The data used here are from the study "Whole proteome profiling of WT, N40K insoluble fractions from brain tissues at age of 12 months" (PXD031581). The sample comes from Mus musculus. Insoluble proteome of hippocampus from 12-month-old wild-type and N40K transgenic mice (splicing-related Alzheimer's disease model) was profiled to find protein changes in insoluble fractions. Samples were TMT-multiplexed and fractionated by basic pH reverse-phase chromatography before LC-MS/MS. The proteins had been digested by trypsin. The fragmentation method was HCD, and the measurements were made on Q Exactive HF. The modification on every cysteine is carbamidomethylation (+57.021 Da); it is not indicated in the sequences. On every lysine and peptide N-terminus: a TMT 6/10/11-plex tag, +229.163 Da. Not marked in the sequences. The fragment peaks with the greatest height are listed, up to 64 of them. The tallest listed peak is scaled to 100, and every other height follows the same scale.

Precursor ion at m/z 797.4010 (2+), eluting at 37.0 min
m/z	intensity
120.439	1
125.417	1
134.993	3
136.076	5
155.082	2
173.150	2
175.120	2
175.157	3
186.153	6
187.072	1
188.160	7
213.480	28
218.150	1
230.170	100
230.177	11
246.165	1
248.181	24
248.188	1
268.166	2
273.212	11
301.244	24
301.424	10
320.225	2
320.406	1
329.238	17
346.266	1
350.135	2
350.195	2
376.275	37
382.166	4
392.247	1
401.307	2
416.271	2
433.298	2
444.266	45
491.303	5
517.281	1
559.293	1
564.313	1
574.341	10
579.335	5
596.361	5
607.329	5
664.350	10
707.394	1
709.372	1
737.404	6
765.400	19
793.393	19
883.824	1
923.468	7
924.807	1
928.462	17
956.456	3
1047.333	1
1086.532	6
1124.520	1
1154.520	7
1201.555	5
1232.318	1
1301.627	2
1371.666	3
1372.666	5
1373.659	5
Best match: VDYGEYM(+15.99)DK (99%)
Error: +4.8 ppm | Intensity explained: 68% | Backbone bonds with an ion: 8 of 8 | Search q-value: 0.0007 | Protein: Single-stranded DNA-binding protein, mitochondrial (Ssbp1, Q9CYR0) | Order not fixed by the main ion series: none
Peak annotations: 376.28 = y1; 491.30 = y2; 329.24 = b1; 444.27 = b2; 607.33 = b3; 664.35 = b4; 793.39 = b5; 956.46 = b6; 574.34 = y3-CH4SO; 737.40 = y4-CH4SO; 923.47 = y6-CH4SO; 1086.53 = y7-CH4SO; 1201.56 = y8-CH4SO; 1154.52 = b8-CH4SO; 301.24 = a1; 416.27 = a2; 579.34 = a3; 765.40 = a5; 928.46 = a6; 350.14 = internal-YGE; 136.08 = imm. Y; 230.17 = whole tag